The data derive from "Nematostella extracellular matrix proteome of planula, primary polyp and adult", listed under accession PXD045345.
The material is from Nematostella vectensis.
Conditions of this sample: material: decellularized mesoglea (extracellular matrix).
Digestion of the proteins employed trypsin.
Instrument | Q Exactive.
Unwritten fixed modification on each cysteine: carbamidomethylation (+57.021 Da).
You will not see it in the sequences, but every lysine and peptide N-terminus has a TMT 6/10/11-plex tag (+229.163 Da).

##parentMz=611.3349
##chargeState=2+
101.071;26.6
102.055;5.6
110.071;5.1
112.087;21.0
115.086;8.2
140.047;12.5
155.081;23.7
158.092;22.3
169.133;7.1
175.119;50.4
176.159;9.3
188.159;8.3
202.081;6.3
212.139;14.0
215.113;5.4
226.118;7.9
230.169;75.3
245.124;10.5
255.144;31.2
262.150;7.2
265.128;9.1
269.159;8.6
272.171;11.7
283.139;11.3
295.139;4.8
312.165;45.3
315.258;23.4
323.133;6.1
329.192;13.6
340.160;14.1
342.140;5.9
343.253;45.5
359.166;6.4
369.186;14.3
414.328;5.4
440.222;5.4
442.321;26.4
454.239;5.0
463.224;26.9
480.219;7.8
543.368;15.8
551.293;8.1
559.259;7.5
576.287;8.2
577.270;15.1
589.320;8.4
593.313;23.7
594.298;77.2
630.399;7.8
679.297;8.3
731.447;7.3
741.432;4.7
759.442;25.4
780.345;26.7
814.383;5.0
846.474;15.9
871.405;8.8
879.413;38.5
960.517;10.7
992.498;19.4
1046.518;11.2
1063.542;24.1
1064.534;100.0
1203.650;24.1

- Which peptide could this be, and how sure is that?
  LVTSESNSR
Confidence in the match: confident

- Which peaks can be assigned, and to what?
  Imm-E	102.055
Imm-R-NH3	112.087
y1-NH3	158.092
y1	175.119
tag ion	230.169
y2-NH3	245.124
y2	262.150
a1	315.258
b1	343.253
y3-NH3	359.166
a2	414.328
b2	442.321
y4	463.224
b3	543.368
b4	630.399
y6	679.297
a5	731.447
b5-H2O	741.432
b5	759.442
y7	780.345
b6	846.474
y8	879.413
b7	960.517

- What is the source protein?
  Uncharacterized protein (NEMVEDRAFT_v1g13642, A7STW1), residues 19 to 27.

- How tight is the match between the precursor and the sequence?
  The computed m/z is 611.3355; the error is therefore -0.9 ppm.